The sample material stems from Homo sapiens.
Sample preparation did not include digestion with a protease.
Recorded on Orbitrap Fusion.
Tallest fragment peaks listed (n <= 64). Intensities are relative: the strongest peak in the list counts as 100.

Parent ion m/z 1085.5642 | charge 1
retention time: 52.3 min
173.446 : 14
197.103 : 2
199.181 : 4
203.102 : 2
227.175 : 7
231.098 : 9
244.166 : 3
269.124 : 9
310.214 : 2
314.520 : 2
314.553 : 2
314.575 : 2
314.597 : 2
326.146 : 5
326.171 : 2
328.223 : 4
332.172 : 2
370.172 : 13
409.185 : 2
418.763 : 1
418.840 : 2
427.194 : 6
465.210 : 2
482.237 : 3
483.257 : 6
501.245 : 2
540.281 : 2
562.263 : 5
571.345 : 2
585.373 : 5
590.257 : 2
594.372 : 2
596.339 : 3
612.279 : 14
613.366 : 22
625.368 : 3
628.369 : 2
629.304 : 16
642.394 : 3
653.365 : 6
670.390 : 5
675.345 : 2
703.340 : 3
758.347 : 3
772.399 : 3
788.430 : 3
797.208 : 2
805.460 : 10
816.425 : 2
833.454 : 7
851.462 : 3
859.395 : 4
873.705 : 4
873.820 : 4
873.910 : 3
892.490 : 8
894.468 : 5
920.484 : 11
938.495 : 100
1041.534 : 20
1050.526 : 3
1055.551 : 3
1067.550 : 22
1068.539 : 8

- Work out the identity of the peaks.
  199.181 is a2, 227.175 is b2, 328.223 is b3, 585.373 is a5, 596.339 is b5-NH3, 612.279 is y5-NH3, 613.366 is b5, 629.304 is y5, 642.394 is a6, 653.365 is b6-NH3, 670.390 is b6, 758.347 is y6, 805.460 is a7, 816.425 is b7-NH3, 833.454 is b7, 859.395 is y7, 892.490 is a8, 920.484 is b8, 1067.550 is precursor-H2O, 1068.539 is precursor-NH3

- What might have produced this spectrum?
  ILTERGYSF (secure, 99%)

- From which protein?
  Actin, cytoplasmic 2 (ACTG1, P63261), residues 192 to 200 (other genes whose proteins hold it: 5).

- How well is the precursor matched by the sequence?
  Theoretical m/z = 1085.5626, thus error = +1.5 ppm.